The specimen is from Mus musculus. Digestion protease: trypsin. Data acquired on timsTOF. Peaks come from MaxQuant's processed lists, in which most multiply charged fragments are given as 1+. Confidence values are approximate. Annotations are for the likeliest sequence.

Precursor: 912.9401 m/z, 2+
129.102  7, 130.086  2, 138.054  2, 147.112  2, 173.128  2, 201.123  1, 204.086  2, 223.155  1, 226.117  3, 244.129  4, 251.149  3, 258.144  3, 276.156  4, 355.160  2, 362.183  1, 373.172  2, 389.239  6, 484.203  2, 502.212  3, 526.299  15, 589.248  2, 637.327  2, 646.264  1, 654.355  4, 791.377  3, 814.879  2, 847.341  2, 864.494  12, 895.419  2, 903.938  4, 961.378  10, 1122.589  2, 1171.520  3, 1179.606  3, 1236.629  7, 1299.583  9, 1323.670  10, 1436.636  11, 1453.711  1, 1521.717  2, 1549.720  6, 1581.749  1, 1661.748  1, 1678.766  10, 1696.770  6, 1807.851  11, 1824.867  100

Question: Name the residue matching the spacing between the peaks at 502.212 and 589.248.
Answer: A gap of 87.036 fits serine (S), residue mass 87.032.

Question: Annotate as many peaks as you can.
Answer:
y1-H2O	129.102
y1-NH3	130.086
y1	147.112
internal HL-CO	223.155
b2-H2O	226.117
b2	244.129
internal HL	251.149
y2-H2O	258.144
y2	276.156
b3-H2O	355.160
b3	373.172
y3	389.239
b4-H2O	484.203
b4	502.212
y4	526.299
b5	589.248
y5-NH3	637.327
b6	646.264
y5	654.355
y15 2+	791.377
b9	847.341
y7	864.494
precursor-H2O 2+	903.938
b10	961.378
y10	1122.589
b12	1171.520
y11	1179.606
y12	1236.629
b13	1299.583
y13	1323.670
b14	1436.636
a15	1521.717
b15	1549.720
y15	1581.749
b16-NH3	1661.748
b16	1678.766
y16	1696.770
precursor	1824.867

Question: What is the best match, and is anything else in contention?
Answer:
1. KDEESGGGSNPLQHLEK (secure, 99%)

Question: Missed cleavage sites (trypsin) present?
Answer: The enzyme failed to cut after K1, giving a count of 1.

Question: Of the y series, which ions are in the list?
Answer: y1, y2, y3, y4, y5, y7, y10, y11, y12, y13, y15 and y16.

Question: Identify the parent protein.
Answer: Coatomer subunit gamma-1 (Copg1, Q9QZE5), residues 8 to 24.

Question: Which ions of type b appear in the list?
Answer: b2, b3, b4, b5, b6, b9, b10, b12, b13, b14, b15 and b16.